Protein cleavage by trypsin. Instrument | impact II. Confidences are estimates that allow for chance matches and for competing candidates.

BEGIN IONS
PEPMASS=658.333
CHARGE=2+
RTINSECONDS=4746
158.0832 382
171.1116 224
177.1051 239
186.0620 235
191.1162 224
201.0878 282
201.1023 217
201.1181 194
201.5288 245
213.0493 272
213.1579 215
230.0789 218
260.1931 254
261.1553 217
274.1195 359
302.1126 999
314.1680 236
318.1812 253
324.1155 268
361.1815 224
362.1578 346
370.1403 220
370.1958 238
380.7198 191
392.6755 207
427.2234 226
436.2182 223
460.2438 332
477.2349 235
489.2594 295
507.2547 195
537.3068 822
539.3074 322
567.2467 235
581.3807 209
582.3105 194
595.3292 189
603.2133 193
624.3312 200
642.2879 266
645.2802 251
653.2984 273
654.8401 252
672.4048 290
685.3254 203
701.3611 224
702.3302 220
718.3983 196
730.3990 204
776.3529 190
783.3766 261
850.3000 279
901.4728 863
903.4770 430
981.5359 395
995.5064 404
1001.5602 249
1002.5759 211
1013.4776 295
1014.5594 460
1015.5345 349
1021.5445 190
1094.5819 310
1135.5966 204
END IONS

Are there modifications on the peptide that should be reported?
No, none.

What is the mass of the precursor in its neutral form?
By the relation M = (m/z − 1.00728) × 2, M is 1314.651 Da.

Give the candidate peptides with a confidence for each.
{"DWINDVLVGER": "near certain, 99%"}

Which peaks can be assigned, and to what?
361.1815 y3; 460.2438 y4; 672.4048 y6; 901.4728 y8; 1014.5594 y9; 302.1126 b2; 274.1195 a2

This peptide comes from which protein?
Alpha-parvin (Parva, Q9HB97), residues 103 to 113.

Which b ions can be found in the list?
b2.